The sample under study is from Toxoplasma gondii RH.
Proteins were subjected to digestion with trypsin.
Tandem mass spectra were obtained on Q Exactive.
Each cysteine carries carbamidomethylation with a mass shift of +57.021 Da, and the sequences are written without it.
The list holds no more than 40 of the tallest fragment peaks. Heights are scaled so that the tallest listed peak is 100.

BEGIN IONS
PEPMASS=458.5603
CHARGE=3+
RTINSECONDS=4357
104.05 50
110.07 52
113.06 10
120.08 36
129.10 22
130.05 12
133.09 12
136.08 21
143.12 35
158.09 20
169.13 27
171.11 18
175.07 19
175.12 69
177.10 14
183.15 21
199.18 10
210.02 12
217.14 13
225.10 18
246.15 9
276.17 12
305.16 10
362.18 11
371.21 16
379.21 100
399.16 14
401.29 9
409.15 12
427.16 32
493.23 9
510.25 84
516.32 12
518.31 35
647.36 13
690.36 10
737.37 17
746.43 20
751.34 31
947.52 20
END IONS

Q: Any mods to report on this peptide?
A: Nope.

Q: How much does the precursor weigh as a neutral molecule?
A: 1372.659 Da; that is (m/z − 1.00728) times 3.

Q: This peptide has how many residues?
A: Residue count: 13.

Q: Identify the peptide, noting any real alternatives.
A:
1. DSSHPLGGLMGFR | confident

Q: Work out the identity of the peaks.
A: 175.12 -> y1, 379.21 -> y3, 510.25 -> y4, 737.37 -> y7, 947.52 -> y9, 427.16 -> b4, 751.34 -> b8, 158.09 -> y1-NH3, 305.16 -> y2-NH3, 362.18 -> y3-NH3, 493.23 -> y4-NH3, 409.15 -> b4-H2O, 175.07 -> a2, 399.16 -> a4, 143.12 -> int. LG-CO, 171.11 -> int. LG, 225.10 -> int. SH, 104.05 -> M immonium, 110.07 -> H immonium, 120.08 -> F immonium

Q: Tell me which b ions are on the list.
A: b4 and b8.

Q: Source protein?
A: Lysophospholipase, putative (BN1205_033790, B9QG70), residues 338 to 350.

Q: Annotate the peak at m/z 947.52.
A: The peak at m/z 947.52 comes from y9, that is, the last 9 residues (PLGGLMGFR), charge 1+.